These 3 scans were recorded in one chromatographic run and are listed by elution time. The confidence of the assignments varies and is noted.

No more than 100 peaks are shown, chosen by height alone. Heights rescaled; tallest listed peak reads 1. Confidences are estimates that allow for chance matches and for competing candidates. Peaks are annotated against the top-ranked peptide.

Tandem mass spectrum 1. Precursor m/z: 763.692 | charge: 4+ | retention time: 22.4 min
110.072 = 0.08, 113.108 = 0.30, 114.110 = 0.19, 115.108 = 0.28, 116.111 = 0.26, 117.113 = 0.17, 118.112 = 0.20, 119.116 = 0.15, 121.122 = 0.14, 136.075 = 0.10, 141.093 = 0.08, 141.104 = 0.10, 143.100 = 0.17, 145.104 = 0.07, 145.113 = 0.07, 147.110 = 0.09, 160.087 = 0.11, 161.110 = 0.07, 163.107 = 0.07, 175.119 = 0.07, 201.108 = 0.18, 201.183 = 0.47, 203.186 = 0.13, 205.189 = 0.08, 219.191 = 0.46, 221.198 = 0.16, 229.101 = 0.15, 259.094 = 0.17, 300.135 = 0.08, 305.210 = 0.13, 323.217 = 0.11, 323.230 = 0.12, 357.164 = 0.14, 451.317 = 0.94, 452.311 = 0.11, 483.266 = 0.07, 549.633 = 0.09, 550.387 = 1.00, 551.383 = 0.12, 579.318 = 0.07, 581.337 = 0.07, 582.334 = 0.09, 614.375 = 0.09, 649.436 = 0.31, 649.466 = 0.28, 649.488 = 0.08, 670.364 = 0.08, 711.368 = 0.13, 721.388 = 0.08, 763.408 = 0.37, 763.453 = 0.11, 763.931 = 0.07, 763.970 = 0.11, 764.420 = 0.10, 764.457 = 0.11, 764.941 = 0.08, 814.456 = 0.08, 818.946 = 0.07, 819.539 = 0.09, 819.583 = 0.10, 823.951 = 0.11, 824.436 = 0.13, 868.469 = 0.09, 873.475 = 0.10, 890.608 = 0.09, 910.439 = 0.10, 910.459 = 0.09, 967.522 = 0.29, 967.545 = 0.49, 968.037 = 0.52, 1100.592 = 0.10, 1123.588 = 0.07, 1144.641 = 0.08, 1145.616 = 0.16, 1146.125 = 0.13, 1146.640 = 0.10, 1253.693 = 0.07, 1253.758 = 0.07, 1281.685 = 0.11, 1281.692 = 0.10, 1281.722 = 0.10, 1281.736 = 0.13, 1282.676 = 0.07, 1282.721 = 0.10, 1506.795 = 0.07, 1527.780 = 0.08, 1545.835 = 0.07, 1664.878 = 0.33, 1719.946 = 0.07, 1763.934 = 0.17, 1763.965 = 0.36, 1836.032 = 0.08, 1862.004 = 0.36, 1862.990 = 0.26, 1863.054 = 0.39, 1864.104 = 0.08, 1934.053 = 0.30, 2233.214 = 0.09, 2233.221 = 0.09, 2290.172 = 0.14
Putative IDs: unassigned

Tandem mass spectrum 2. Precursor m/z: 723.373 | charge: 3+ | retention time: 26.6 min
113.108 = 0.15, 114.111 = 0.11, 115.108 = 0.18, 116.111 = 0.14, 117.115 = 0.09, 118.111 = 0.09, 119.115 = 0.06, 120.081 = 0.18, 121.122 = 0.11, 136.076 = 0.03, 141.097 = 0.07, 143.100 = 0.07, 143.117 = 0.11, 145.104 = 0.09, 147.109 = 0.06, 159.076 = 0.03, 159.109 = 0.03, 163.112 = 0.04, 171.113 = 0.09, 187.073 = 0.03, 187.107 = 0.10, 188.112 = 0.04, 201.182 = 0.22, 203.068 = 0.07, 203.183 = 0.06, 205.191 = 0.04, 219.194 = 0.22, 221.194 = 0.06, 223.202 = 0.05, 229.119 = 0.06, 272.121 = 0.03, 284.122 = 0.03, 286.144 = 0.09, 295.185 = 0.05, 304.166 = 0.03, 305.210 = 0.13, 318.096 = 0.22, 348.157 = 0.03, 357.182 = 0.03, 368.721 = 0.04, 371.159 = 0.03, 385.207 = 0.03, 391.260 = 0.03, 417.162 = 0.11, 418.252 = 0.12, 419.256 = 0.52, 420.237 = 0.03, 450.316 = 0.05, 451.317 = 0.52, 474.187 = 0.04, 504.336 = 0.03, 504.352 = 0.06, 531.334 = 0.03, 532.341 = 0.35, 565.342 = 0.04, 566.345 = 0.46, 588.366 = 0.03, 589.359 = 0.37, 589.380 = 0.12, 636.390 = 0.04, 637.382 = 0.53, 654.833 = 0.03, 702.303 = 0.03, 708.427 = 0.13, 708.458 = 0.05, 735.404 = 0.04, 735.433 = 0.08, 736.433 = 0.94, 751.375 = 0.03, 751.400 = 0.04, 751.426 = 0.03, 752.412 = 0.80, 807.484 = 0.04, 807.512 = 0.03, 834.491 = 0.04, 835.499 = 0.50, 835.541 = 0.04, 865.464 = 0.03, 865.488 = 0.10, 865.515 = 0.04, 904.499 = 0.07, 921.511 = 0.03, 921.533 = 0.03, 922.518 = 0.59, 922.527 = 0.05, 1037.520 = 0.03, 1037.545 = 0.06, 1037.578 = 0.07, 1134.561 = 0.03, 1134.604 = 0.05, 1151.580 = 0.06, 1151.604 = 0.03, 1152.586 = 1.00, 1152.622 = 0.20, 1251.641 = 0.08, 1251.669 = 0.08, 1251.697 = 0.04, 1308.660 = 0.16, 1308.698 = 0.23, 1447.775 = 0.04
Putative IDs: no peptide assigned

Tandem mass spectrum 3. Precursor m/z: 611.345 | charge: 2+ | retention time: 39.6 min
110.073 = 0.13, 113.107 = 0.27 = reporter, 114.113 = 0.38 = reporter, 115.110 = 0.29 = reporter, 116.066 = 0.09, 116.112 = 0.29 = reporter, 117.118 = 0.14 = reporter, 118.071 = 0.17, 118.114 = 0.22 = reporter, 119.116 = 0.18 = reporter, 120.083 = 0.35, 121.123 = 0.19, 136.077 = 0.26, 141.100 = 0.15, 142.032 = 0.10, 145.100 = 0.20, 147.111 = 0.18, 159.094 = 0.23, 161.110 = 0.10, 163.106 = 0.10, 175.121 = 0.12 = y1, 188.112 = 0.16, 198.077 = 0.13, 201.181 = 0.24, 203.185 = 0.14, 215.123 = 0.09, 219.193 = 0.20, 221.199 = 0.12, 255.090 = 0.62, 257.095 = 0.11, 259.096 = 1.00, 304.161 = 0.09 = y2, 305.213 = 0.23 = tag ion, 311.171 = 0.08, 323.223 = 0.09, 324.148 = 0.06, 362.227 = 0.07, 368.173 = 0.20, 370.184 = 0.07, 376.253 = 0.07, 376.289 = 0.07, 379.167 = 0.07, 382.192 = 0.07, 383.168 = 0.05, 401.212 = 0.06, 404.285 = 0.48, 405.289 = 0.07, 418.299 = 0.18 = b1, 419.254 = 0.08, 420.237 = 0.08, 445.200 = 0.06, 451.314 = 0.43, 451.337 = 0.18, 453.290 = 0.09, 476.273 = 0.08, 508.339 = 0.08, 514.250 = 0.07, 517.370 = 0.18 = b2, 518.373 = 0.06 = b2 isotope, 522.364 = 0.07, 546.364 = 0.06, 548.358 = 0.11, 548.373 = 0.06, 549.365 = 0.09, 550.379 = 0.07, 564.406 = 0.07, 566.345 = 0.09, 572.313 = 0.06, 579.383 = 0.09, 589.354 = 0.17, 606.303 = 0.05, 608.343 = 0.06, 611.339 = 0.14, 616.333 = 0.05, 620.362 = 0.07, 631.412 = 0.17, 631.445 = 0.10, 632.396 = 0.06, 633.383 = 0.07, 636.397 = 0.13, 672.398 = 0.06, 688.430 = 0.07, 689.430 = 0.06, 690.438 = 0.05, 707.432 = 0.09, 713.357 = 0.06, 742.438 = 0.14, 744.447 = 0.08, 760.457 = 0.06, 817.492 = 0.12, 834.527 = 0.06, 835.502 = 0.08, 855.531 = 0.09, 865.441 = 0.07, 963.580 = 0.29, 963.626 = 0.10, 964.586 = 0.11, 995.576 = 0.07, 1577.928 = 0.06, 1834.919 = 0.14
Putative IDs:
1. (itraq8)-IVGETNER	low

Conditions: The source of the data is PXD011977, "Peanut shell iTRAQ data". The origin of the sample is Arachis hypogaea. Experimental condition: run type: fraction series; material: shell; extract: high-pH reversed-phase peptide fraction; itraq channels: mixed treatment conditions. The digest was prepared with trypsin. These spectra were measured on TripleTOF 5600.